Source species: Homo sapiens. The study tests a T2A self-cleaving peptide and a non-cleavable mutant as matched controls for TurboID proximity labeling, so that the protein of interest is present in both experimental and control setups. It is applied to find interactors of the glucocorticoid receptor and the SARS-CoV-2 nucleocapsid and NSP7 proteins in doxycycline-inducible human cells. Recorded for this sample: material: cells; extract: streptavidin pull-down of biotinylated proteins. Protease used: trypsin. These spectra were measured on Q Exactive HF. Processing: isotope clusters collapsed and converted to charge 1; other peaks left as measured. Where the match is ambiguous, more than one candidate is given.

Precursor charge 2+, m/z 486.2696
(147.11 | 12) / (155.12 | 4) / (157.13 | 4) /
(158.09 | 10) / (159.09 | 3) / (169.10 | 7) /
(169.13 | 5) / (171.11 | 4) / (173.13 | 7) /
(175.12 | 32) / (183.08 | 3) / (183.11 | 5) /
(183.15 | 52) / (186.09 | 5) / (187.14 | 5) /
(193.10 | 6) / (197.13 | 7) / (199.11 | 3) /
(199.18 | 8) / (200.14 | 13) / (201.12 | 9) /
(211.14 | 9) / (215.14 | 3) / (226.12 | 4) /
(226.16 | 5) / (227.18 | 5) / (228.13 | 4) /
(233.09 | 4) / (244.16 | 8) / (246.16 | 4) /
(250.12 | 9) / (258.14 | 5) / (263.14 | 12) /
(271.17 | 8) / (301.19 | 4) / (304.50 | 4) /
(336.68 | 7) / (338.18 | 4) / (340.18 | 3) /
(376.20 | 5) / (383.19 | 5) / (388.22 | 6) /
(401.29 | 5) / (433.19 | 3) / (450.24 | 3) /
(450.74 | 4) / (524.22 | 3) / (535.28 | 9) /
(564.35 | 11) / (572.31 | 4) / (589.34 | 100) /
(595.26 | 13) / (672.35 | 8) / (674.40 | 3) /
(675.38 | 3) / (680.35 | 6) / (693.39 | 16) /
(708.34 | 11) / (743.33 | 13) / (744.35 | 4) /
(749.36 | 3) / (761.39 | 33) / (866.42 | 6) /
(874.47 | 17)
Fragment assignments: 175.12 (y1), 246.16 (y2), 589.34 (y5), 761.39 (y7), 874.47 (y8), 211.14 (b2), 383.19 (b4), 158.09 (y1-NH3), 376.20 (y3-NH3), 572.31 (y5-NH3), 183.15 (a2), 169.13 (PV-CO internal), 171.11 (IG internal), 197.13 (PV internal)
Best candidate: PIGDPVFAR (98%)
Molecular formula: C45H70N12O12
Error: +1.1 ppm
Cleavages seen: 5 of 8
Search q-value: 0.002
Protein match: Structural maintenance of chromosomes flexible hinge domain-containing protein 1 (SMCHD1, A6NHR9)
Residues: 1803-1811